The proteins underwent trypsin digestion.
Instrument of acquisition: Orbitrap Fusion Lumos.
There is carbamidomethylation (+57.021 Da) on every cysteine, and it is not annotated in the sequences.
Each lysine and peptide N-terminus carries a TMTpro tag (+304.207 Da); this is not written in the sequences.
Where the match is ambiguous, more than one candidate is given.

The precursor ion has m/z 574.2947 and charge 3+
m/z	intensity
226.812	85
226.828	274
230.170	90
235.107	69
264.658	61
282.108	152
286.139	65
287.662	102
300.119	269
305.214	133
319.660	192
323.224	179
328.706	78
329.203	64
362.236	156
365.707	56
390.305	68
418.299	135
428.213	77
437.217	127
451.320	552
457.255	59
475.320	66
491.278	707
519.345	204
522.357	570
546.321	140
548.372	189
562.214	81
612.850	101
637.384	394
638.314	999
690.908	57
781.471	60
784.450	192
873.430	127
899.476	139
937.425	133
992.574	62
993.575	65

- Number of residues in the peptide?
  A total of 10 residues.

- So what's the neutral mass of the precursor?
  Neutral mass: 1719.862 Da; formula: (m/z − 1.00728) × 3.

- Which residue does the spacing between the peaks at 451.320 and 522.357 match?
  The residue mass of alanine (A) is 71.037, which matches the gap of 71.037.

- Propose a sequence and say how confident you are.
  GEM(+15.99)PSDFDAK, 0.99

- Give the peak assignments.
  * 282.108 = int(PSD-H2O)
* 300.119 = int(PSD)
* 305.214 = whole tag
* 362.236 = b(1)
* 451.320 = y(1)
* 491.278 = b(2)
* 522.357 = y(2)
* 562.214 = int(PSDFD)
* 637.384 = y(3)
* 638.314 = b(3)
* 784.450 = y(4)
* 873.430 = b(6)-CH4SO
* 899.476 = y(5)
* 937.425 = b(6)